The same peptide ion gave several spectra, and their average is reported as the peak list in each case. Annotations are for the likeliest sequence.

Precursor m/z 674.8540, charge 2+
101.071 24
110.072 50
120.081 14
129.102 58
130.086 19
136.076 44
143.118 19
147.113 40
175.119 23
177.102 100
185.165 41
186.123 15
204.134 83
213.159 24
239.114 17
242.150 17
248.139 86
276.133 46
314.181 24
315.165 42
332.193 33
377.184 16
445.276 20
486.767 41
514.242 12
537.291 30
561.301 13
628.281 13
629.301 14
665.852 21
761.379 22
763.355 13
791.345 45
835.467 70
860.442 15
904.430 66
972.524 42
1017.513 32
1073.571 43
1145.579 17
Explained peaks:
147.113 → y1
204.134 → y2
332.193 → y3
445.276 → y4
835.467 → y8
972.524 → y9
486.767 → y9++
1073.571 → y10
537.291 → y10++
276.133 → b2
377.184 → b3
514.242 → b4
628.281 → b6
791.345 → b7
904.430 → b8
1017.513 → b9
1145.579 → b10
129.102 → y1-H2O
130.086 → y1-NH3
186.123 → y2-H2O
314.181 → y3-H2O
315.165 → y3-NH3
177.102 → a1
248.139 → a2
763.355 → a7
665.852 → precursor-H2O++
239.114 → TH internal
242.150 → LQ internal
101.071 → Q immonium
110.072 → H immonium
120.081 → F immonium
136.076 → Y immonium
Candidate sequences: {"[+57.0215]-FATHGGYLLQGK": 0.99}
Modified residues: carbamidomethylation on the N-terminus
Matched intensity: 87%
Source protein: Bifunctional aldehyde-alcohol dehydrogenase AdhE (adhE, P0A9Q7)
Organism: Escherichia coli
Residues the ladder does not order: F1-A2

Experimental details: The sample was sourced from Escherichia coli. Precursor fragmentation: HCD.